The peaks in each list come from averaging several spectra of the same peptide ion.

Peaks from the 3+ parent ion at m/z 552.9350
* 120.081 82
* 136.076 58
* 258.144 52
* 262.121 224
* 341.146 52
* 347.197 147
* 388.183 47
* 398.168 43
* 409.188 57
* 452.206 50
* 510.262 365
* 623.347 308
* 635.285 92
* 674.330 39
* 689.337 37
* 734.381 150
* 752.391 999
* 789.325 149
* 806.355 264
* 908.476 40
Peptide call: FNFPENGVELYAEK
Match confidence: 99%
Close rivals: none close
Monoisotopic mass: 1655.7831 Da
Fragment matches: 752.391: y6; 510.262: y4; 623.347: y5; 806.355: b7; 262.121: b2; 734.381: y6-H2O; 789.325: b7-NH3; 347.197: y3; 635.285: b5; 120.081: immonium F; 136.076: immonium Y; 409.188: b3; 258.144: y2-H2O; 341.146: int. PEN; 398.168: int. PENG; 908.476: y8; 689.337: y12-H2O++

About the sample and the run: Biological source: Zea mays. Acquired with CID fragmentation.